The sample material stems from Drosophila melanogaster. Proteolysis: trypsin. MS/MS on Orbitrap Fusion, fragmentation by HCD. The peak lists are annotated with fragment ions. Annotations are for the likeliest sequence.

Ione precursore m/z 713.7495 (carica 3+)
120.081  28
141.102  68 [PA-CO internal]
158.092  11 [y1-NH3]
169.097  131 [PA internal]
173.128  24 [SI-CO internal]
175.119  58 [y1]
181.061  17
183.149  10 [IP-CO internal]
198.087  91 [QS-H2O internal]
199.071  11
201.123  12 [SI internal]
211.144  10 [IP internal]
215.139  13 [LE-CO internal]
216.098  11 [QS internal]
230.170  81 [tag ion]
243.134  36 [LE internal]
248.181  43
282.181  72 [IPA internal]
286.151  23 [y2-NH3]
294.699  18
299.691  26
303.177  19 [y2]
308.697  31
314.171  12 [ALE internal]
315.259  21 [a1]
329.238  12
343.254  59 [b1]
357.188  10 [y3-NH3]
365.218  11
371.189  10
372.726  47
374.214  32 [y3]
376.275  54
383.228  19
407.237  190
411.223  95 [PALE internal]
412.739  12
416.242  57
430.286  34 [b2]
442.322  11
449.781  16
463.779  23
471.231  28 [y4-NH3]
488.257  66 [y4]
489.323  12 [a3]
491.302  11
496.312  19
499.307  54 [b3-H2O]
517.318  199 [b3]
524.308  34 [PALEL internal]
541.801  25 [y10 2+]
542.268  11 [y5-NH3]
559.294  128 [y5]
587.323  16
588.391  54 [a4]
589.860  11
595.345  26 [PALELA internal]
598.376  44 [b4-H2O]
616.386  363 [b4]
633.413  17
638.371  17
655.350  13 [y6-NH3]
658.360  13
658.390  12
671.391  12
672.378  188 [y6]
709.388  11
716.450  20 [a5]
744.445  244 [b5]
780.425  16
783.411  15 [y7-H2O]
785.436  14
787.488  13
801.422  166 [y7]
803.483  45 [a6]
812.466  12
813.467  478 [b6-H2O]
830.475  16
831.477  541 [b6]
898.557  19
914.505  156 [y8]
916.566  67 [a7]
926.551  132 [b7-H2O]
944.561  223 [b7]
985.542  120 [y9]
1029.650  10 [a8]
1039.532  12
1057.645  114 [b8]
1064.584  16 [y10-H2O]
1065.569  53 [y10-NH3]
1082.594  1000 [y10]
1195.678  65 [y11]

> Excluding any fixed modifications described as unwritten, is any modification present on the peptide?
Modified: yes (a TMT 6/10/11-plex tag on the N-terminus).

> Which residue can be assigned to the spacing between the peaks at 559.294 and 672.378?
The distance between the peaks is 113.084, which fits the residue mass of leucine or isoleucine (L/I), 113.084.

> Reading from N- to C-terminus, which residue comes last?
Residue: arginine (R).

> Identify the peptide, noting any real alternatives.
[+229.1629]-ISSVQSIIPALELANAQR (confidence 0.99)

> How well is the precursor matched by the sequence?
Compared with the calculated m/z (713.7493), the error amounts to +0.2 ppm.

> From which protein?
Heat shock protein 60A (Hsp60A, O02649), residues 247 to 264.

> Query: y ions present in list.
y1, y2, y3, y4, y5, y6, y7, y8, y9, y10 and y11.